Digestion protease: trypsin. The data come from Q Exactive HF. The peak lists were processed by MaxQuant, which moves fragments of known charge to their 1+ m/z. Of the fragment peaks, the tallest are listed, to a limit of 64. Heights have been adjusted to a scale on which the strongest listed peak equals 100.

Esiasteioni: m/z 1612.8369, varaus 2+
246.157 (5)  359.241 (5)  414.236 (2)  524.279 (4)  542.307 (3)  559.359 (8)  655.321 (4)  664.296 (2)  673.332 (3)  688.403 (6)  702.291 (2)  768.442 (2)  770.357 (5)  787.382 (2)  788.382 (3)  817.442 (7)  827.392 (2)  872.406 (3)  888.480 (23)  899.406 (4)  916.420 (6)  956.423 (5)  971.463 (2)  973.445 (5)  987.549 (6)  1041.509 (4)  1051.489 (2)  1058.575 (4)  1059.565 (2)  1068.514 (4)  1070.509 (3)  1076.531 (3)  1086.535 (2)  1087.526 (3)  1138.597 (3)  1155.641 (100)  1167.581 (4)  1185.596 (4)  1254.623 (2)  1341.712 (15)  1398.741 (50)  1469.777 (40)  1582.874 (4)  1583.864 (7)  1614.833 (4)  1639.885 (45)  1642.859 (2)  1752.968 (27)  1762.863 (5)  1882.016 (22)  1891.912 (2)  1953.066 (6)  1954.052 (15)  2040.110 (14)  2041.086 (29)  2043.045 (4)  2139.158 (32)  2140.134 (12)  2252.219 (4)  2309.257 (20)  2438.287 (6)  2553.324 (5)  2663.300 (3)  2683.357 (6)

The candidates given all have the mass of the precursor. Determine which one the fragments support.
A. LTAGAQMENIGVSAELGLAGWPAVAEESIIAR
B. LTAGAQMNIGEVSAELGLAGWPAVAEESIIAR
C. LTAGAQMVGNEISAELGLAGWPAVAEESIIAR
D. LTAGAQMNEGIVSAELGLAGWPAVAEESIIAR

Answer: D

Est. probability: 99%
Peak assignments: 246.16 is y_2, 359.24 is y_3, 414.24 is b_5, 524.28 is b_6-H2O, 559.36 is y_5, 655.32 is b_7-H2O, 673.33 is b_7, 688.40 is y_6, 770.36 is b_8-NH3, 787.38 is b_8, 817.44 is y_7, 888.48 is y_8, 899.41 is b_9-NH3, 916.42 is b_9, 956.42 is b_10-NH3, 973.45 is b_10, 987.55 is y_9, 1058.58 is y_10, 1068.51 is b_11-H2O, 1086.54 is b_11, 1155.64 is y_11, 1167.58 is b_12-H2O, 1185.60 is b_12, 1254.62 is b_13-H2O, 1341.71 is y_12, 1398.74 is y_13, 1469.78 is y_14, 1582.87 is y_15, 1639.89 is y_16, 1752.97 is y_17, 1882.02 is y_18, 1953.07 is y_19, 2139.16 is y_21, 2252.22 is y_22, 2309.26 is y_23, 2438.29 is y_24, 2683.36 is y_26